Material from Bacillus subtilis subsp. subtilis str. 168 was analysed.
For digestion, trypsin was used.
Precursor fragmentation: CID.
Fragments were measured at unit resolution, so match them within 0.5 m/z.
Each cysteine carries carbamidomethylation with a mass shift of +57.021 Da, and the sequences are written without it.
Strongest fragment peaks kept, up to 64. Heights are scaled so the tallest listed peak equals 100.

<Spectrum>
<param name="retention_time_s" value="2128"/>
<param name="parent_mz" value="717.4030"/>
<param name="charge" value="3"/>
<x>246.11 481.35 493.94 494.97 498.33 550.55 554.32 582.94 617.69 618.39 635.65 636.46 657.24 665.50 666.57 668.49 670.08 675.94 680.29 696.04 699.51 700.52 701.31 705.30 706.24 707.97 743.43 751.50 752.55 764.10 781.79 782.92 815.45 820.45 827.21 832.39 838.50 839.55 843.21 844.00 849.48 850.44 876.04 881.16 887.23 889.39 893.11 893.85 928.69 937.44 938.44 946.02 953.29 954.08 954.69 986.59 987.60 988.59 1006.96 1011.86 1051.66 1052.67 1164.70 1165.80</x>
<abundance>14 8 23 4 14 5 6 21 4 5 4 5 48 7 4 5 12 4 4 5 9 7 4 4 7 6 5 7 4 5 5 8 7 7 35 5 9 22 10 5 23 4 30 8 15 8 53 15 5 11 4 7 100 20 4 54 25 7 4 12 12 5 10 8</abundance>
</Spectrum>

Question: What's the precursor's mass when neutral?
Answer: Using (m/z − 1.00728) × 3, the mass is 2149.187 Da.

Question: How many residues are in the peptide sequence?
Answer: A total of 21 residues.

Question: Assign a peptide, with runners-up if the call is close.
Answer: KGVNVPGVSVNLPGITEKDAR [99%]

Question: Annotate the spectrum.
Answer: 246.11 (y2), 481.35 (b5-17), 493.94 (y9(2+)), 498.33 (b5), 550.55 (y10(2+)), 582.94 (b12(2+)), 618.39 (y5), 657.24 (y12(2+)), 751.50 (b8), 752.55 (b8 iso1), 815.45 (y7-17), 820.45 (b9-18), 827.21 (y16(2+)), 832.39 (y7), 838.50 (b9), 889.39 (y8), 937.44 (b10), 938.44 (b10 iso1), 953.29 (b19(2+)), 986.59 (y9), 987.60 (y9 iso1), 1011.86 (y20(2+)), 1051.66 (b11), 1052.67 (b11 iso1), 1164.70 (b12), 1165.80 (b12 iso1)

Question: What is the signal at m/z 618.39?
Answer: m/z 618.39 corresponds to y5, i.e. the last 5 residues (EKDAR), charge 1+.